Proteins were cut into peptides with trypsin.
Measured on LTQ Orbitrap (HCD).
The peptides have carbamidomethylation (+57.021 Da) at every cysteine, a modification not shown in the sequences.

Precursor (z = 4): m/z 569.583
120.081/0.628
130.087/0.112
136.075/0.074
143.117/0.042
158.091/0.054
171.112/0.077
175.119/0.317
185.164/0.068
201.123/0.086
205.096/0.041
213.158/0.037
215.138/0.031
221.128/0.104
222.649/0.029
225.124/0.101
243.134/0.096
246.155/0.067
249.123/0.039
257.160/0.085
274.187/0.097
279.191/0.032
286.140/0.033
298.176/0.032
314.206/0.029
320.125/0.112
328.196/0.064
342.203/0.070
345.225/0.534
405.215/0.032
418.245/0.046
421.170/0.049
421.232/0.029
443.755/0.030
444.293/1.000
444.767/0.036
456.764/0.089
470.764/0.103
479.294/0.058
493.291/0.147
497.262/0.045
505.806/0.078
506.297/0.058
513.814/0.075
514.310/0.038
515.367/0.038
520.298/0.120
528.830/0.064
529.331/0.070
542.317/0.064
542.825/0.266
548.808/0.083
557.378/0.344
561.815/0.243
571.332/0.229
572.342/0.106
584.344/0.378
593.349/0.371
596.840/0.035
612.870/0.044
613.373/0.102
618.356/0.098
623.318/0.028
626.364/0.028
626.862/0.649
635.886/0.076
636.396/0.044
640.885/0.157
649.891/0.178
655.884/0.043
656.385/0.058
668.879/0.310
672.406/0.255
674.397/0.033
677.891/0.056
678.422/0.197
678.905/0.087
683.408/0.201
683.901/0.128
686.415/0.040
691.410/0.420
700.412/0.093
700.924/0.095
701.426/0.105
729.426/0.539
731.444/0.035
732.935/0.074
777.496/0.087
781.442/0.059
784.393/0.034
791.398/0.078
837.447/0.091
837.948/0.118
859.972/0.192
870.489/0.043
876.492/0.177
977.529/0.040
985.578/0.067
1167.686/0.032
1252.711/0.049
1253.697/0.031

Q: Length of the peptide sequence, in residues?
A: Residues: 20.

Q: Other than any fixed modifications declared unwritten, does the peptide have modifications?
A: Yes, as follows: dimethylation on the N-terminus, dimethylation on K3 and dimethylation on K6.

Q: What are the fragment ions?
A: immonium F at 120.081, a1 at 130.087, VA-CO internal at 143.117, y1-NH3 at 158.091, VA internal at 171.112, y1 at 175.119, IV-CO internal at 185.164, VT internal at 201.123, FG internal at 205.096, IV internal at 213.158, TL internal at 215.138, TF-CO internal at 221.128, y4 2+ at 222.649, TF internal at 249.123, y2-NH3 at 257.160, y2 at 274.187, y5 2+ at 279.191, GDI internal at 286.140, VTL internal at 314.206, FGD internal at 320.125, y3-NH3 at 328.196, y3 at 345.225, TFGD internal at 421.170, b7 2+ at 443.755, y4 at 444.293, b8 2+ at 493.291, b4 at 542.317, b9 2+ at 542.825, y5 at 557.378, b10-H2O 2+ at 584.344, b10 2+ at 593.349, b11-H2O 2+ at 640.885, b11 2+ at 649.891, y6 at 672.406, b12-H2O 2+ at 691.410, b12 2+ at 700.412, y7 at 729.426, b15 2+ at 859.972, y8 at 876.492, b8 at 985.578, b10-H2O at 1167.686

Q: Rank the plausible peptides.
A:
#1 [+28.0313]-EIK[+28.0313]DGK[+28.0313]MVVTLTFGDIVAVR (90%)

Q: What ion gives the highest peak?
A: For m/z 444.293, the assignment is y4: the last 4 residues (VAVR), charge 1+.

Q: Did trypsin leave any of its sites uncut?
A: No, none.

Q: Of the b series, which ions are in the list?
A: b4, b7, b8, b9, b10, b11, b12 and b15.

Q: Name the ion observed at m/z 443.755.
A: That peak, m/z 443.755, is b7 2+: the first 7 residues (EIKDGKM), charge 2+.